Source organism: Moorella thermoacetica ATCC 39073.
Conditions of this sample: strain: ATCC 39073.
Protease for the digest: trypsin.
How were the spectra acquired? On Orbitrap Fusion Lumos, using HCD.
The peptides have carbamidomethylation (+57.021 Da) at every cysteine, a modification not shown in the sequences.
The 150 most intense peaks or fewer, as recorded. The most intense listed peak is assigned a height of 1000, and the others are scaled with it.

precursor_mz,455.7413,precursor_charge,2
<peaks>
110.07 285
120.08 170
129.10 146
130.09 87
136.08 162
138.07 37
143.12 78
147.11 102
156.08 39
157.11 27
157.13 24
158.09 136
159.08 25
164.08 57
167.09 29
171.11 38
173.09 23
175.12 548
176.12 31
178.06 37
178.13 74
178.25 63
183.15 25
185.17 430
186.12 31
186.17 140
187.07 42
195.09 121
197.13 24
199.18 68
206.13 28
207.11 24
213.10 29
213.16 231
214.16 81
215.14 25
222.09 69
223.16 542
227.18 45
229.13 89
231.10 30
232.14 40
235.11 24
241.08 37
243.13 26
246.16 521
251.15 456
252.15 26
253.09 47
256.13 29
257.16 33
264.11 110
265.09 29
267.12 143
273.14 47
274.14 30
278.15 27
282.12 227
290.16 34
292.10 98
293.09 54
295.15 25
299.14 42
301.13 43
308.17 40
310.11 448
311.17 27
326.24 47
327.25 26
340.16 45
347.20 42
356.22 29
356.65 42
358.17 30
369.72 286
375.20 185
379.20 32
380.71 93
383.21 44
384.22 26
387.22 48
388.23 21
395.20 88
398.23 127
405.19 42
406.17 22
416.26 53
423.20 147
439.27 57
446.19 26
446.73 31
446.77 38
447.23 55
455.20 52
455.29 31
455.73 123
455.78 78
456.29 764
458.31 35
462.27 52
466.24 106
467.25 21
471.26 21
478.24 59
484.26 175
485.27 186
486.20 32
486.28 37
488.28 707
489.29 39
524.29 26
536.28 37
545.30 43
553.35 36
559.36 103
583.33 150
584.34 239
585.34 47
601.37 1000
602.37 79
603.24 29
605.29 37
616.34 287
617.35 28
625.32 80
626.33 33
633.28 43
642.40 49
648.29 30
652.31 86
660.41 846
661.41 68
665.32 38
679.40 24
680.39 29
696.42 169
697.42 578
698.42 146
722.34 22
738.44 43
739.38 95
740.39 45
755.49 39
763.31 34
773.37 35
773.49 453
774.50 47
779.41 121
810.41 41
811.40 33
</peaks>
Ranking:
  DGHLIEAR, probability 99%
Calculated mass: 909.4668 Da; Precursor mass error: +1.3 ppm; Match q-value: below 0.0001; Measured neutral mass: 909.468 Da
Annotated peaks: 110.07 [imm(H)], 157.11 [y1-H2O], 158.09 [y1-NH3], 175.12 [y1], 176.12 [y1 isotope], 229.13 [y2-NH3], 246.16 [y2], 282.12 [a3], 292.10 [b3-H2O], 308.17 [int. GHL], 310.11 [b3], 358.17 [y3-NH3], 369.72 [y6++], 375.20 [y3], 395.20 [a4], 398.23 [y7++], 405.19 [b4-H2O], 423.20 [b4], 446.73 [precursor-H2O++], 447.23 [precursor-NH3++], 471.26 [y4-NH3], 488.28 [y4], 489.29 [y4 isotope], 536.28 [b5], 584.34 [y5-NH3], 585.34 [y5-NH3 isotope], 601.37 [y5], 602.37 [y5 isotope], 665.32 [b6]
Probably mixed in: VILVTAHR, charge 2, m/z 454.79; its peaks: 213.16 [b2], 326.24 [b3], 383.21 [y3], 484.26 [y4], 583.33 [y5], 696.42 [y6]